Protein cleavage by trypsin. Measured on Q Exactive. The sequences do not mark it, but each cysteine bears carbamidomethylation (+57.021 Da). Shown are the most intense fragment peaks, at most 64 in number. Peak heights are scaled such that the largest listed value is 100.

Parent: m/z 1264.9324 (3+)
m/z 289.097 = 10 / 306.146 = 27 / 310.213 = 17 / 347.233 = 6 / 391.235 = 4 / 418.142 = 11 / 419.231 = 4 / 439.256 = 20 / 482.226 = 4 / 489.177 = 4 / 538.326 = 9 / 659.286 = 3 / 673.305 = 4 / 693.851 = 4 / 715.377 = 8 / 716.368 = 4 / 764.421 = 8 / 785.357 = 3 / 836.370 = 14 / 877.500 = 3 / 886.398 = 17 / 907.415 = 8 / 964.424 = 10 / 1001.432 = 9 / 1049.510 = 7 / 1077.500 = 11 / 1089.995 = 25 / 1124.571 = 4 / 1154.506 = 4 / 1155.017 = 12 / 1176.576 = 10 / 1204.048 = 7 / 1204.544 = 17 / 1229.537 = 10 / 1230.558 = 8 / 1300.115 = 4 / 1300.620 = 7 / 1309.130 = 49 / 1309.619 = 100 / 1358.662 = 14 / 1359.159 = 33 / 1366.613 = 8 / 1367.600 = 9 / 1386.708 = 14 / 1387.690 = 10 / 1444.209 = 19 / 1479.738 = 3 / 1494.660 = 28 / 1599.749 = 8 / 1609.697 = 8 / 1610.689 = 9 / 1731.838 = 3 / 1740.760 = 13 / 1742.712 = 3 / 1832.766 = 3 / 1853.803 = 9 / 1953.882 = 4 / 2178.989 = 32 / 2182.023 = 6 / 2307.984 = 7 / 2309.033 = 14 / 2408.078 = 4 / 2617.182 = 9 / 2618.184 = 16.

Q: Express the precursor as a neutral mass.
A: 3791.775 Da [(m/z − 1.00728) × 3].

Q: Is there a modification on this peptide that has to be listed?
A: None.

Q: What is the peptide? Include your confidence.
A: YAALCQEAGIVPIVEPEVLMDGAHDIDTCYDVTK (very high)

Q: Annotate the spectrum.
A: 289.097: int(CQ); 306.146: b3; 310.213: int(IVP); 347.233: y3; 391.235: a4; 418.142: int(CQE); 419.231: b4; 439.256: int(PIVE); 489.177: int(CQEA); 785.357: y6; 836.370: b7; 886.398: y7; 907.415: b8; 964.424: b9; 1001.432: y8; 1049.510: a10; 1077.500: b10; 1089.995: y19 2+; 1154.506: y20 2+; 1176.576: b11; 1204.048: y21 2+; 1204.544: y21 2+ isotope; 1229.537: y10; 1300.115: y23-H2O 2+; 1300.620: y23-NH3 2+; 1309.130: y23 2+; 1358.662: y24 2+; 1359.159: y24 2+ isotope; 1366.613: y11; 1386.708: b13; 1387.690: b26-H2O 2+; 1494.660: y13; 1609.697: y14; 1610.689: y14 isotope; 1853.803: y16; 2178.989: y19; 2307.984: y20; 2617.182: y23; 2618.184: y23 isotope

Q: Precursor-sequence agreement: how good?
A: The theoretical value, m/z 1264.9317, yields a relative error of +0.6 ppm.

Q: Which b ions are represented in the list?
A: b3, b4, b7, b8, b9, b10, b11 and b13.